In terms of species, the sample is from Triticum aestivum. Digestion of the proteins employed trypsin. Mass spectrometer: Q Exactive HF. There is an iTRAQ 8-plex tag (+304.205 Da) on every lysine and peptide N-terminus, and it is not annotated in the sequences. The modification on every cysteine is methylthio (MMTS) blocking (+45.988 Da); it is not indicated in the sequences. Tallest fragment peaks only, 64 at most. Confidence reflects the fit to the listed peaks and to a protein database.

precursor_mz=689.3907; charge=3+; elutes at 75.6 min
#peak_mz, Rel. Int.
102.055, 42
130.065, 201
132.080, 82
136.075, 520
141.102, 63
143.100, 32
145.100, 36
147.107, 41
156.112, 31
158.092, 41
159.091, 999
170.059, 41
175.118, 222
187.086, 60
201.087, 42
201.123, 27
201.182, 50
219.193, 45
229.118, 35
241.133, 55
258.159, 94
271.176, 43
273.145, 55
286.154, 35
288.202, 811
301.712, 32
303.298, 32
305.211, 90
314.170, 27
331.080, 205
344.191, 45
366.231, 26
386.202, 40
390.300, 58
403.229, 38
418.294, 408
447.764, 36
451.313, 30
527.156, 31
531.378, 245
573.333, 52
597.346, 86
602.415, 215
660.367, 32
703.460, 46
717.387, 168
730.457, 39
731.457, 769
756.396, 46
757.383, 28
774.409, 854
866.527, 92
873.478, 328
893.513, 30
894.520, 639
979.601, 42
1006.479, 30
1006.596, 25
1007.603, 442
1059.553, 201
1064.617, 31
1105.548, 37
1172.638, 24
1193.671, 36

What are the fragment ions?
y1 +R 175.118; y2 +L 288.202; y3 +D 403.229; y5 +GI 573.333; y6 +S 660.367; y7 +G 717.387; y8 +G 774.409; y9 +V 873.478; y10 +W 1059.553; y11 +I 1172.638; b1 +I 418.294; b2 +I 531.378; b3 +A 602.415; b4 +E 731.457; b5 +Y 894.520; b6 +I 1007.603; y1-NH3 158.092; y2-NH3 271.176; y3-NH3 386.202; y8-H2O 756.396; y8-NH3 757.383; a1 390.300; a4 703.460; a5 866.527; internal-AE 201.087; internal-ID-CO 201.123; internal-ID 229.118; internal-WV-CO 258.159; internal-WV 286.154; internal-IAE 314.170; E immonium 102.055; Y immonium 136.075; W immonium 159.091; intact tag 305.211

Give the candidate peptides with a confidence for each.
{"IIAEYIWVGGSGIDLR": "99%"}

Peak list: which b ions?
b1, b2, b3, b4, b5 and b6.

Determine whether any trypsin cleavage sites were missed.
No missed cleavages.

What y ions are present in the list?
y1, y2, y3, y5, y6, y7, y8, y9, y10 and y11.

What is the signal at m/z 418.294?
Ion b1 is the peak at m/z 418.294: the first residue (I), charge 1+.